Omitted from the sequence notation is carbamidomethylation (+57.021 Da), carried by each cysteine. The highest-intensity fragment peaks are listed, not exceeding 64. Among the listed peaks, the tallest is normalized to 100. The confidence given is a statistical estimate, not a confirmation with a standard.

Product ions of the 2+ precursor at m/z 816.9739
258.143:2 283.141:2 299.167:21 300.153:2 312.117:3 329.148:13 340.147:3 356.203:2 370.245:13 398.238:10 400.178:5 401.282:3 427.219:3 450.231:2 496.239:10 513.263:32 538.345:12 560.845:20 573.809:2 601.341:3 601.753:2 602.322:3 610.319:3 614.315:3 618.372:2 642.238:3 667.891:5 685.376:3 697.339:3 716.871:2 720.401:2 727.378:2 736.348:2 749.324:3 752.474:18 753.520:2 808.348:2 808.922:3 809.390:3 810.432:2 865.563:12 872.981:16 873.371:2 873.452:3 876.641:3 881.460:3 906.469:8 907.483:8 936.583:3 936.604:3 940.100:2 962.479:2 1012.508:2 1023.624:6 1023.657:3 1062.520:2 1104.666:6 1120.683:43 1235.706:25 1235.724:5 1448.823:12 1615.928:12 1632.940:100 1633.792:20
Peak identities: [(401.282, "y(3) +LIR"), (538.345, "y(4) +H"), (752.474, "y(6) +TI"), (865.563, "y(7) +I"), (936.604, "y(8) +A"), (1023.624, "y(9) +S"), (1120.683, "y(10) +P"), (560.845, "y(10)(2+)"), (1235.706, "y(11) +D"), (667.891, "y(12)(2+) +V"), (1448.823, "y(13) +N"), (299.167, "b(3) +ALN"), (398.238, "b(4) +V"), (513.263, "b(5) +D"), (610.319, "b(6) +P"), (697.339, "b(7) +S"), (881.460, "b(9) +AI"), (496.239, "b(5)-NH3"), (370.245, "a(4)"), (1632.940, "prec")]
ID: ALNVDPSAITIHLIR
Est. probability: 99%
Mods: none
Formula: C73H125N21O21
Calculated monoisotopic mass: 1631.9359 Da
Matched intensity: 66%
Backbone bonds with an ion: 10 of 14
Protein's organism: Caulobacter vibrioides
Neutral mass: 1631.933 Da
Residues the ladder does not order: A1-L2, T10-I11, L13-R15

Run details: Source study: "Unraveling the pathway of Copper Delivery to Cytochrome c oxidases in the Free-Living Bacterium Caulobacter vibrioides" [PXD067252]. Organism(s): Caulobacter vibrioides NA1000. Experimental condition: strain: NA1000; material: whole cells. Cleaved with trypsin. Data acquired on timsTOF Pro.